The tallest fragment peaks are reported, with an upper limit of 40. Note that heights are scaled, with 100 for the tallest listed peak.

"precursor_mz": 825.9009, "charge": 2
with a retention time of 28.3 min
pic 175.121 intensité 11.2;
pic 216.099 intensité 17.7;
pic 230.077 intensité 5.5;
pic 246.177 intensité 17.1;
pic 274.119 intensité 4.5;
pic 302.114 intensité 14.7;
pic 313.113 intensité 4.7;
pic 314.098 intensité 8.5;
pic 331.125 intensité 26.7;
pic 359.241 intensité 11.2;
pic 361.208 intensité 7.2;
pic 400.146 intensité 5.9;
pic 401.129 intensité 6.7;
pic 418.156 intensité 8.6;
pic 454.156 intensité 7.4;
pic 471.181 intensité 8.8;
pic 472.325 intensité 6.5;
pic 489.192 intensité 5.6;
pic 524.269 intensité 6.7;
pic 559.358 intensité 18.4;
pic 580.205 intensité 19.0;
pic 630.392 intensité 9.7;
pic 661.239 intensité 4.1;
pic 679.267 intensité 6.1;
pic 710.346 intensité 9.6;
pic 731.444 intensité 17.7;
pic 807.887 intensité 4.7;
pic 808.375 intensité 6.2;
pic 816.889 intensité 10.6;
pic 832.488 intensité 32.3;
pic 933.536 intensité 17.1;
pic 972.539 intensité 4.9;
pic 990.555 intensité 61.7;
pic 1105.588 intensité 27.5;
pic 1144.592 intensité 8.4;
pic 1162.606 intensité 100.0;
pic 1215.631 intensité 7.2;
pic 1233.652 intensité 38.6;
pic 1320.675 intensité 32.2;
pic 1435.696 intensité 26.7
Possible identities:
  TNDSAGDGTTTASILAR [99%]
Modifications: none
Mass error: +1.0 ppm
Backbone bonds with an ion: 14 of 16
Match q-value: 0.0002
Precursor neutral mass: 1649.787 Da
Peak assignments:
175.121	y1
359.241	y3
472.325	y4
559.358	y5
630.392	y6
731.444	y7
832.488	y8
933.536	y9
990.555	y10
1105.588	y11
1162.606	y12
1233.652	y13
1320.675	y14
1435.696	y15
216.099	b2
331.125	b3
418.156	b4
489.192	b5
661.239	b7
972.539	y10-18
1144.592	y12-18
1215.631	y13-18
313.113	b3-18
314.098	b3-17
400.146	b4-18
401.129	b4-17
471.181	b5-18
816.889	prec-18^2+
230.077	int ND

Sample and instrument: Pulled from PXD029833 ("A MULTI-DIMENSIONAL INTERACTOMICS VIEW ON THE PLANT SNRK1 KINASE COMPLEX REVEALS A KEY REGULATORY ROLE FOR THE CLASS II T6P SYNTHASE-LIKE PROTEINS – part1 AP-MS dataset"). The sample material stems from Arabidopsis thaliana. The protein sample was treated with trypsin for digestion.